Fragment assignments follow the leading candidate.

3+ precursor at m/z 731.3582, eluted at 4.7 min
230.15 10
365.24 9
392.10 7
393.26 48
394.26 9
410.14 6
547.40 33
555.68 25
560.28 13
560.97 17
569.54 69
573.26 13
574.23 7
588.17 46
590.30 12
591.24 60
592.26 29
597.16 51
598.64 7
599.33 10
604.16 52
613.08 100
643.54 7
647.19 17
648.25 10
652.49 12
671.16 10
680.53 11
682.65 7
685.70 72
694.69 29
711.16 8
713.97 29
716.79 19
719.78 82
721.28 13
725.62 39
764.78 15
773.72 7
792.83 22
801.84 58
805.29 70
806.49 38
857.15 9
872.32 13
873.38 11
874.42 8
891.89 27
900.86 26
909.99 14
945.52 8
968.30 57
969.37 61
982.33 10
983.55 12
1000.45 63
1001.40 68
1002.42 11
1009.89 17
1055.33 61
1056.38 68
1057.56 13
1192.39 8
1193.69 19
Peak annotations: a1+ (365.24), b1+ or b5++ (393.26), y5+ (560.28), b8++ (569.54), b3-H2O+ (573.26), b3+ (591.24), b3+ M+1 (592.26), y11++ (597.16), b9++ (613.08), y6+ (647.19), b11-NH3++ or b11-H2O++ (721.28), p-H2O+++ (725.62), b12-NH3++ or b12-H2O++ (764.78), b12++ (773.72), y15++ (801.84), y8+ (805.29), b6+ (872.32), y9+ (968.30), b7+ (1000.45), b17++ (1009.89), y10+ (1055.33), y11+ (1192.39)
ID: [TMT6plex]-YPTPPSQHSYASSNAAER
Confidence: 0.99
Molecular formula: C92[13C]4H143N26[15N]O32; Intensity explained: 46%; Bond coverage: 9 of 17; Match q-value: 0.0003; Taxon: Homo sapiens; Measured neutral mass: 2191.053 Da; Stretches of unproven order: Y1-T3, P4-S6, A11-S12, N14-E17

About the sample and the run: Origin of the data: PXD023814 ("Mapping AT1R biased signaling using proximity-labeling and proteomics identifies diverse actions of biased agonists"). The sample is from Homo sapiens. Sample details: material: cells (streptavidin-enriched proximity-labeled proteins); genotype: doxycycline-inducible AT1R-APEX overexpression; extract: biotin-streptavidin enrichment; method: TMT multiplexed labeling, Orbitrap. The protease here was trypsin. The fragmentation method was CID. Fragment masses are of low resolution, good to about 0.5 m/z.